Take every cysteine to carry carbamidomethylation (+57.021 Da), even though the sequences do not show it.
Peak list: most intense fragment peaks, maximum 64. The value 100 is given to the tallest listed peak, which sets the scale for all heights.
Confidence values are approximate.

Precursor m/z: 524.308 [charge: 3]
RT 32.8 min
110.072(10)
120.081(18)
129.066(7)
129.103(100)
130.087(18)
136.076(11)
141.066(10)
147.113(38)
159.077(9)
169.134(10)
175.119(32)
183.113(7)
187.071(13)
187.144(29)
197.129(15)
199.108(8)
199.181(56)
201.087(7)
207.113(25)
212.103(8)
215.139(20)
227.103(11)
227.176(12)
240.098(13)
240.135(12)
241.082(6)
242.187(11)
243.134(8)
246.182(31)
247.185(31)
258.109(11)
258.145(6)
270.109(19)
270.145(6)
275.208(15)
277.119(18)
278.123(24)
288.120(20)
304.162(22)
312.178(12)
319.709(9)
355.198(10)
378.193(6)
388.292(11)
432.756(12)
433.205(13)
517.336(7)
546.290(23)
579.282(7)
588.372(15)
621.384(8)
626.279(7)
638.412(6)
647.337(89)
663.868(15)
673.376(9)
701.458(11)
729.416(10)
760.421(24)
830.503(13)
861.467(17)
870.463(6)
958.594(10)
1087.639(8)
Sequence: IIEQEKEIAELKK, high, 99%
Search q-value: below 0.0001; Protein: Eukaryotic translation initiation factor 2-alpha kinase 1 (EIF2AK1, Q9BQI3); Position in protein: 597-609; Organism: Homo sapiens; Order not fixed by the main ion series: E3-Q4
What each peak is:
  147.113 y1
  275.208 y2
  388.292 y3
  517.336 y4
  588.372 y5
  701.458 y6
  830.503 y7
  958.594 y8
  1087.639 y9
  729.416 y12++
  227.176 b2
  870.463 b7
  129.103 y1-H2O
  130.087 y1-NH3
  663.868 y11-H2O++
  199.181 a2
Probable co-eluting peptide: ADTLTLEER [z=2] - y1 175.119, b2 187.071, b3 288.120, y2 304.162, y3 433.205, y4 546.290, y5 647.337, y6 760.421, y7 861.467

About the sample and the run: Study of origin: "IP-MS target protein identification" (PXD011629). Recorded for this sample: material: SDS-PAGE gel band of immunoprecipitate; treatment: immunoprecipitation with monoclonal antibody; extract: antibody pull-down, in-gel digest. For digestion, trypsin was used. Fragmentation type: HCD.